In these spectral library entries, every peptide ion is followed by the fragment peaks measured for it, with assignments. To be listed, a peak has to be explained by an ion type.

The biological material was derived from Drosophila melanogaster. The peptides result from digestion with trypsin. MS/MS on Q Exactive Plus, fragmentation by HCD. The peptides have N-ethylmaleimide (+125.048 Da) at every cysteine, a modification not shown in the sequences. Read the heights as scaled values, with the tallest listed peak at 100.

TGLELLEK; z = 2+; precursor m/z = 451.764
74.0609(47) [a1]
84.0451(11) [immonium E-H2O]
84.0815(6) [immonium K-NH3]
86.0971(100) [immonium L/I]
102.0555(5) [immonium E]
129.1026(12) [y1-H2O]
130.0865(6) [y1-NH3]
131.0818(14) [a2]
143.1181(10) [internal-GL-CO]
147.1130(14) [y1]
159.0766(27) [b2]
171.1129(5) [internal-GL]
215.1394(5) [internal-LE-CO]
243.1343(7) [internal-LE]
244.1657(2) [a3]
258.1449(4) [y2-H2O]
272.1605(5) [b3]
276.1555(6) [y2]
300.1555(2) [internal-GLE]
356.2183(3) [internal-LEL]
372.7293(4) [y6(2+)]
389.2396(5) [y3]
401.2025(2) [b4]
442.7591(4) [parent-H2O(2+)]
502.3269(11) [y4]
613.3544(4) [y5-H2O]
631.3665(22) [y5]
744.4505(14) [y6]
801.4720(17) [y7]
How sure: secure, 99%

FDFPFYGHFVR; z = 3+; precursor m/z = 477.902
110.0717(7) [immonium H]
120.0812(100) [immonium F]
136.0759(38) [immonium Y]
175.1191(5) [y1]
217.1337(23) [internal-FP-CO]
235.1080(22) [a2]
245.1287(15) [internal-FP]
263.1028(19) [b2]
274.1873(2) [y2]
279.6613(2) [y4(2+)]
308.1721(2) [y5(2+)]
341.5121(5) [y8(3+)]
389.7034(4) [y6(2+)]
408.1928(2) [internal-PFY]
421.2561(4) [y3]
463.2379(8) [y7(2+)]
511.7646(39) [y8(2+)]
558.3149(3) [y4]
585.2986(7) [y9(2+)]
615.3367(15) [y5]
778.3997(26) [y6]
925.4681(15) [y7]
1022.5206(6) [y8]
How sure: secure, 99%

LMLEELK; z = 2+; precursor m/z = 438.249
84.0451(3) [immonium E-H2O]
84.0815(8) [immonium K-NH3]
86.0971(100) [immonium L/I]
102.0555(4) [immonium E]
104.0533(5) [immonium M]
129.1025(10) [y1-H2O]
130.0866(4) [y1-NH3]
147.1129(13) [y1]
215.1394(2) [internal-LE-CO]
217.1372(42) [a2]
243.1344(4) [internal-LE]
245.1319(12) [b2]
260.1970(9) [y2]
371.2295(3) [y3-H2O]
372.1768(6) [internal-LEE]
389.2394(2) [y3]
518.2811(5) [y4]
631.3671(37) [y5]
762.4064(13) [y6]
How sure: secure, 99%

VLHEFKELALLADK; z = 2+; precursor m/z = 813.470
120.0812(12) [immonium F]
129.1026(19) [y1-H2O]
130.0866(9) [y1-NH3]
147.1130(17) [y1]
185.1281(8) [internal-LA]
185.1651(10) [a2]
213.1604(5) [b2]
249.0989(5) [internal-HE-H2O]
262.1401(25) [y2]
267.1090(14) [internal-HE]
333.1772(25) [y3]
350.2190(39) [b3]
446.2617(17) [y4]
451.2667(4) [a4]
479.2618(24) [b4]
559.3451(7) [y5]
590.8409(8) [b10(2+)]
630.3840(6) [y6]
647.3840(4) [b11(2+)]
707.3915(100) [y12(2+)]
740.4139(10) [b13(2+)]
743.4710(5) [y7]
754.4280(4) [b6]
763.9329(18) [y13(2+)]
872.5121(12) [y8]
883.4742(5) [b7]
996.5534(6) [b8]
1000.6042(15) [y9]
1067.5897(8) [b9]
1147.6736(26) [y10]
1180.6735(13) [b10]
1276.7159(22) [y11]
1293.7561(9) [b11]
1364.8004(8) [b12]
1413.7849(6) [y12]
How sure: secure, 99%

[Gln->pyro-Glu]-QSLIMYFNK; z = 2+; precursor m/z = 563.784
84.0814(3) [immonium K-NH3]
86.0971(100) [immonium L/I]
120.0811(11) [immonium F]
129.1026(7) [y1-H2O]
130.0864(2) [y1-NH3]
136.0758(5) [immonium Y]
147.1129(4) [y1]
183.1131(2) [internal-SL-H2O]
199.1807(4) [internal-LI-CO]
201.1235(2) [internal-SL]
227.1758(2) [internal-LI]
244.1293(1) [y2-NH3]
261.1559(7) [y2]
294.1450(1) [b3-H2O]
295.1116(2) [internal-MY]
312.1554(3) [b3]
397.2450(9) [a4]
408.2246(6) [y3]
425.2398(9) [b4]
556.2774(1) [b5]
571.2880(11) [y4]
702.3283(18) [y5]
815.4125(3) [y6]
How sure: secure, 99%